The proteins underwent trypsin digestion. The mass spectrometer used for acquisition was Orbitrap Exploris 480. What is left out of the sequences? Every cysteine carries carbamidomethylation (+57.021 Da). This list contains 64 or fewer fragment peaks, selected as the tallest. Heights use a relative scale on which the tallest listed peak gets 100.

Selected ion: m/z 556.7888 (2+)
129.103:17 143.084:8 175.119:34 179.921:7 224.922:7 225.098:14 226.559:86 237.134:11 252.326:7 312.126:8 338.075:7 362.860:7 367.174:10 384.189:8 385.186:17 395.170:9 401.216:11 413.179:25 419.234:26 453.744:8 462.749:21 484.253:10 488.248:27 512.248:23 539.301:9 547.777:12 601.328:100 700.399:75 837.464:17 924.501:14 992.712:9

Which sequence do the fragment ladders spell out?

Since the precursor at m/z 556.7888 has charge 2+, its neutral mass is 1111.563 Da.

Take water plus a proton (19.018) as the start and read the y series from the C-terminus:
y1 175.119: +156.101 = R
y3 401.216: +226.097 = a mass that would fit E + P
y4 488.248: +87.032 = S
y5 601.328: +113.080 = L/I
y6 700.399: +99.071 = V
y7 837.464: +137.065 = H
y8 924.501: +87.037 = S
What remains between the final y ion and the whole peptide (MH+)? 188.07 = a mass that would fit G + M, or S + T

b series, read from the N-terminus, beginning at a proton (1.007):
b? 413.179: +412.172 = an open gap
b? 512.248: +99.069 = V

These steps get as far as [gap 188.07]SHVLS[gap 226.097]R, leaving the gaps open. Read L as L or I.

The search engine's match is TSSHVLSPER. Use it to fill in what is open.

188.07 Da is TS, whose residues add up to 188.080.
226.097 Da is PE, whose residues add up to 226.095.
The peptide's calculated mass is 1111.562 Da.

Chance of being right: 99%
Explained peaks: 175.119 y1, 225.098 int. SH, 237.134 int. HV, 384.189 y3-NH3, 385.186 a4, 395.170 b4-H2O, 401.216 y3, 413.179 b4, 419.234 y7^2, 453.744 y8-H2O^2, 462.749 y8^2, 484.253 a5, 488.248 y4, 512.248 b5, 601.328 y5, 700.399 y6, 837.464 y7, 924.501 y8